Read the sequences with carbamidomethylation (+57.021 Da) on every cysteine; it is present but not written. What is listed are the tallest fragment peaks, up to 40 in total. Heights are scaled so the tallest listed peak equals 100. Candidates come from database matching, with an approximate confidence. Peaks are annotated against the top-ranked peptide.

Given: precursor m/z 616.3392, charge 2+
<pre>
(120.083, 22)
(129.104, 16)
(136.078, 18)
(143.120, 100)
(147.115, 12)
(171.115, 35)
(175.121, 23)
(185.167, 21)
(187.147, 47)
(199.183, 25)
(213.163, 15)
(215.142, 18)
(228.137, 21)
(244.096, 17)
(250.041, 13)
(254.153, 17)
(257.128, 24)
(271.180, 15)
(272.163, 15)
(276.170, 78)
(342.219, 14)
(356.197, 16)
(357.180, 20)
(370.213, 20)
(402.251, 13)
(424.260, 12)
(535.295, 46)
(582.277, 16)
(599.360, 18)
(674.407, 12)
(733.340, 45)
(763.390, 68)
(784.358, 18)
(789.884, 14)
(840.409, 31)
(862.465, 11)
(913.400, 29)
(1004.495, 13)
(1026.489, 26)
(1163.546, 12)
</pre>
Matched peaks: 147.115 [y1], 535.295 [y4], 763.390 [y6], 862.465 [y7], 171.115 [b2], 228.137 [b3], 370.213 [b5], 129.104 [y1-H2O], 143.120 [a2], 342.219 [a5], 257.128 [int GGAA], 136.078 [immonium Y]
Putative peptide: LGGAAVPMPYQK, 0.99
Monoisotopic mass: 1230.6431 Da | Precursor mass error: +16.8 ppm | Intensity explained: 38% | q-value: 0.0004 | Protein match: Alpha-ketoacid dehydrogenase subunit beta (RAK27_09515, A0AAW9JZJ1) | Residues: 292-303 | Organism: Carnobacterium maltaromaticum | Neutral mass: 1230.664 Da | Order not fixed by the main ion series: L1-G2, P7-M8, P9-Q11
Likely interfering peptide: GITINTSHIEYETDTR (3+, m/z 617.31): 175.121 [y1], 272.163 [b3], 276.170 [y2], 784.358 [y6], 913.400 [y7], 1026.489 [y8], 1163.546 [y9]

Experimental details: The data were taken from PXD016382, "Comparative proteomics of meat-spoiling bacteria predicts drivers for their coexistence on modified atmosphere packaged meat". Proteolysis: trypsin. Peptides were fragmented with HCD and the spectra were recorded on Q Exactive HF-X.